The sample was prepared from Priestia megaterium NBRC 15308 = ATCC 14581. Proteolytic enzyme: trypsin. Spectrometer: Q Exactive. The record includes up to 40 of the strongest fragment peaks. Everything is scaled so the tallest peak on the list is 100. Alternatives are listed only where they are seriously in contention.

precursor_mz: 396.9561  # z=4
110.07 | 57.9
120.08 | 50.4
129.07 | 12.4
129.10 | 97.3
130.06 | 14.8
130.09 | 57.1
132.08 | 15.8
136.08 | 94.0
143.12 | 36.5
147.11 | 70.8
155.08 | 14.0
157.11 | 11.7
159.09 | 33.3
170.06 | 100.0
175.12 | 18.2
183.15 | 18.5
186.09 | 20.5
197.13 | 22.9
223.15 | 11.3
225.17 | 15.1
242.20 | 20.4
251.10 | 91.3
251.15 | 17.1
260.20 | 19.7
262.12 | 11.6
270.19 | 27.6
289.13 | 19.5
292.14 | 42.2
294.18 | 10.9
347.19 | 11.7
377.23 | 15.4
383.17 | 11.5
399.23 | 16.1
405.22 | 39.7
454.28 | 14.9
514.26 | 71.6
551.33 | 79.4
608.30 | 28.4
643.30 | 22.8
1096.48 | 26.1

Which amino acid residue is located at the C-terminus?
K, lysine.

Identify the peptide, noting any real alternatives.
RIEDELDYPGHIK
Probability correct: 99%
Other candidates: nothing close

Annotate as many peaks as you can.
147.11,y1+
260.20,y2+
454.28,y4+
551.33,y5+
270.19,b2+
399.23,b3+
514.26,b4+
643.30,b5+
129.10,y1-H2O+
130.09,y1-NH3+
242.20,a2+
155.08,int. PG
223.15,int. HI-CO
251.15,int. HI
292.14,int. PGH
110.07,immonium H
136.08,immonium Y

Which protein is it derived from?
Ribonuclease Y (rny, A0A0B6ALF6), residues 493 to 505.

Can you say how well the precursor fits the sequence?
Referenced to the computed m/z of 396.9559, the error is +0.6 ppm.

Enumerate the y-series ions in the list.
y1, y2, y4 and y5.